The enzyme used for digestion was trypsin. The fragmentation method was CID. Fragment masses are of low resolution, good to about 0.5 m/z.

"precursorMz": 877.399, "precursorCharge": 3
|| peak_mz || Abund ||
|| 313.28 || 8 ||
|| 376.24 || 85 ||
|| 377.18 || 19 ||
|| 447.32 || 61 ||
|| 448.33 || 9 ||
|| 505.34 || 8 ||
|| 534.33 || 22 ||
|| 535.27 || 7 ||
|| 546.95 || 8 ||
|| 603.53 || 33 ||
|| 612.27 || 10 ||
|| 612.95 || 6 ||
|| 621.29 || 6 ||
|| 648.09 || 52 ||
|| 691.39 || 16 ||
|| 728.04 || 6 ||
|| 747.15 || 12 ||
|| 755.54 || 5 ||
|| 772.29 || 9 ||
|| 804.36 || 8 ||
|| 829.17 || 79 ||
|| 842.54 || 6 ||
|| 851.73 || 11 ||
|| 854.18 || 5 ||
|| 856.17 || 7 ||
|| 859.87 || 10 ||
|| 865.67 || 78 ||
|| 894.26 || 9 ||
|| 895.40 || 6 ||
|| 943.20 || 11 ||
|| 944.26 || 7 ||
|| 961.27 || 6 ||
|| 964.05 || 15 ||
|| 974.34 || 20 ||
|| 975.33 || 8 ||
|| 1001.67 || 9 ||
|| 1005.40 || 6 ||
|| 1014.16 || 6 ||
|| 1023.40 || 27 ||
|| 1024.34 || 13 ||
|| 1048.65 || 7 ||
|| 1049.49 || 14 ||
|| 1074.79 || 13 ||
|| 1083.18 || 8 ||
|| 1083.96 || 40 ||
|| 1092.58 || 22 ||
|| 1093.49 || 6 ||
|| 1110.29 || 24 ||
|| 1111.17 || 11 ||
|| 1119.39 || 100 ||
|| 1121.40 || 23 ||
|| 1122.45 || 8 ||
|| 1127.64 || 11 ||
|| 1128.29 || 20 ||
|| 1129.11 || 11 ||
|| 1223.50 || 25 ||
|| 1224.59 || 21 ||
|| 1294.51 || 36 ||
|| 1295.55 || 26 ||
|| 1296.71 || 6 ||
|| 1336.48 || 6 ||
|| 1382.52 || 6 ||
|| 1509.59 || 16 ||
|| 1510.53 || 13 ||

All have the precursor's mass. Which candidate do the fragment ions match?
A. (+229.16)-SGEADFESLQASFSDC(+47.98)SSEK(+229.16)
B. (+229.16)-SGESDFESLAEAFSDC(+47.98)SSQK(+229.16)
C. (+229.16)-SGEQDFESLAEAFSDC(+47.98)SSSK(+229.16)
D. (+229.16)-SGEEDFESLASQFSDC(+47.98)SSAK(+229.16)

The answer is D, (+229.16)-SGEEDFESLASQFSDC(+47.98)SSAK(+229.16). How many b and y ions match? 3 for A, 4 for B, 3 for C and 17 for D.

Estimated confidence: 0.90
Annotated peaks: y1 at 376.24; y1 M+1 at 377.18; y2 at 447.32; y2 M+1 at 448.33; y3 at 534.33; y3 M+1 at 535.27; b9++ at 612.27; y4 at 621.29; b10++ at 648.09; b11++ at 691.39; b5 at 747.15; b12++ at 755.54; y5 at 772.29; y13++ at 804.36; b13++ at 829.17; y14-H2O++ at 859.87; b6 at 894.26; b6 M+1 at 895.40; y7 at 974.34; y7 M+1 at 975.33; b7 at 1023.40; b7 M+1 at 1024.34; b18++ at 1092.58; b8 at 1110.29; b8 M+1 at 1111.17; y8 at 1121.40; y8 M+1 at 1122.45; b9 at 1223.50; b9 M+1 at 1224.59; b10 at 1294.51; b10 M+1 at 1295.55; y10 at 1336.48; b12 at 1509.59; b12 M+1 at 1510.53